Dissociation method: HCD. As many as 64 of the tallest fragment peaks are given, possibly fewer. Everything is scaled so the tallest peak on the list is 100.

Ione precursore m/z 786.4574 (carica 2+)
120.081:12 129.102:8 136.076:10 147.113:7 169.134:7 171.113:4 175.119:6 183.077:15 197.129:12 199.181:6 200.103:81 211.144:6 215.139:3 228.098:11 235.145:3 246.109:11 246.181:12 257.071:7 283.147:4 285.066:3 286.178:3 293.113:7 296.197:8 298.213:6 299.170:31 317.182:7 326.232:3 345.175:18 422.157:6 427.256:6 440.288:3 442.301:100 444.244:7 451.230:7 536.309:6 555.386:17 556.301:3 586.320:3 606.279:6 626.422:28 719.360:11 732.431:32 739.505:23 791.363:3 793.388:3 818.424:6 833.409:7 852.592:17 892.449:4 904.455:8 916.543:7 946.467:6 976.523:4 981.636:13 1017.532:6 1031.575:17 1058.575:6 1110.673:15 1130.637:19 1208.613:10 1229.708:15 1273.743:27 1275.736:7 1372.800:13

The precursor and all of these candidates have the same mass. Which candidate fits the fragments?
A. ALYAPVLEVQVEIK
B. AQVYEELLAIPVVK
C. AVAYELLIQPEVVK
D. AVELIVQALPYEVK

Answer: B
The counts of b and y ions that match are 1 for A, 15 for B, 3 for C and 3 for D.

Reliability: 99%
Fragment assignments:
- 129.102: y1-H2O
- 136.076: immonium Y
- 147.113: y1
- 169.134: internal PV-CO
- 183.077: b2-NH3
- 197.129: internal PV
- 200.103: b2
- 211.144: internal IP
- 246.181: y2
- 293.113: internal YE
- 296.197: internal PVV
- 298.213: internal LLA
- 299.170: b3
- 422.157: internal YEE
- 427.256: internal ELLA
- 442.301: y4
- 555.386: y5
- 626.422: y6
- 739.505: y7
- 833.409: b7
- 852.592: y8
- 981.636: y9
- 1017.532: b9
- 1110.673: y10
- 1273.743: y11
- 1372.800: y12